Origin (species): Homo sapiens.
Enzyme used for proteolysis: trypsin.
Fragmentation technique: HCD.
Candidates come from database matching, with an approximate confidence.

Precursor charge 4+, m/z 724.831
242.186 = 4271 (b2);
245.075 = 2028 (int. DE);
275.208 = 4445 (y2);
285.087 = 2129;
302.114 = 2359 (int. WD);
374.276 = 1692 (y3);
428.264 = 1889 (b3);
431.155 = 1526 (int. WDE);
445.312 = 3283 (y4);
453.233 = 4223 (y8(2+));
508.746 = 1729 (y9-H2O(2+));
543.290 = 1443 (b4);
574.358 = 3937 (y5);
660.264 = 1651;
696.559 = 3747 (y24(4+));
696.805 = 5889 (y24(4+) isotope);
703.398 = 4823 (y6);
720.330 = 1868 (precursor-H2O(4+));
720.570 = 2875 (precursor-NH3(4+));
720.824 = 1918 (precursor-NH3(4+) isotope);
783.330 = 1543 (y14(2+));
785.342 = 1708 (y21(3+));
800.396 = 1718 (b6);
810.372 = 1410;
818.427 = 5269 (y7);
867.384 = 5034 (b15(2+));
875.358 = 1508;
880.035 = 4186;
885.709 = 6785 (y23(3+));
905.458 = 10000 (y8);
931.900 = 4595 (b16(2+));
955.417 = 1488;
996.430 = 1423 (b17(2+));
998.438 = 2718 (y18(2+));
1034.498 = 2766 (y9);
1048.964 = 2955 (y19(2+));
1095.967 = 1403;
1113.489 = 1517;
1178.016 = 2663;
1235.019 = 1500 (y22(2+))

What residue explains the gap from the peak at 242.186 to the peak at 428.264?
Observed difference: 186.078. Matching residue: tryptophan (W). Residue mass: 186.079.

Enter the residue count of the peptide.
Length: 25 residues.

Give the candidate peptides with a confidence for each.
1) IKWDEQTSNTKGDDDEESDEEAVKK | firm, 99%